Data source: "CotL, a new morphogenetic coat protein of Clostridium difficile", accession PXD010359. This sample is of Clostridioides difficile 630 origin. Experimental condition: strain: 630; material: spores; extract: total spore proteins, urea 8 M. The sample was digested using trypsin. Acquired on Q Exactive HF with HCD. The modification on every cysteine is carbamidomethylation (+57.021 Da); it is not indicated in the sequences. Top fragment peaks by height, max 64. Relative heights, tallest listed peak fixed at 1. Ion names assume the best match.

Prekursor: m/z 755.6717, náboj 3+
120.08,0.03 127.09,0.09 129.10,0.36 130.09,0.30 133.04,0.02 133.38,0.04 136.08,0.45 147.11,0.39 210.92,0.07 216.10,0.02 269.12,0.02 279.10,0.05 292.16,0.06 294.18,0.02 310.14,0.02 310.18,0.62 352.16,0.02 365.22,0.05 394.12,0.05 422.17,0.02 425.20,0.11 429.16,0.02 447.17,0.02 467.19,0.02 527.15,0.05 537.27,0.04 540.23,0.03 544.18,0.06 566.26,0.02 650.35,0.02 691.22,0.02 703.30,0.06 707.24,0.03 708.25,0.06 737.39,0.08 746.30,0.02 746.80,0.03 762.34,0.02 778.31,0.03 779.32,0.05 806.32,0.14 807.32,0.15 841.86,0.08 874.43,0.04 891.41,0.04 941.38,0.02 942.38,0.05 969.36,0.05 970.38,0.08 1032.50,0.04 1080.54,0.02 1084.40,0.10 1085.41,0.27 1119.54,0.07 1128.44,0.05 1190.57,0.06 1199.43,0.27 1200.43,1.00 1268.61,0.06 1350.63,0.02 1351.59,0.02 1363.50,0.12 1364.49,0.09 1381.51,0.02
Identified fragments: 147.11 -> y1 +K | 294.18 -> y2 +F | 365.22 -> y3 +A | 537.27 -> y5 +GD | 650.35 -> y6 +I | 737.39 -> y7 +S | 874.43 -> y8 +H | 1032.50 -> y10 +GT | 1119.54 -> y11 +S | 1190.57 -> y12 +A | 1350.63 -> y13 +C | 841.86 -> y16(2+) +CTA | 891.41 -> y17(2+) +V | 269.12 -> b3 +GPN | 129.10 -> y1-H2O | 130.09 -> y1-NH3 | 352.16 -> b4-H2O | 467.19 -> b5-NH3 | 566.26 -> b6-NH3 | 1128.44 -> b11-H2O | 942.38 -> b19-NH3(2+) | 127.09 -> a2 | 216.10 -> internal ASG | 120.08 -> imm(F) | 133.04 -> imm(C(cam))
Proposed sequence: GPNTNVCTACASGTHSIGDAFK
How sure: 0.99
PTMs: only the fixed ones
Monoisotopic mass: 2263.9950 Da
Mass error: -0.8 ppm
Share of listed intensity explained: 31%
Bonds covered: 14 of 21
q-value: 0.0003
Protein match: 3-oxoacyl-[acyl-carrier-protein] synthase 2 (fabF, Q18B43)
Precursor neutral mass: 2263.993 Da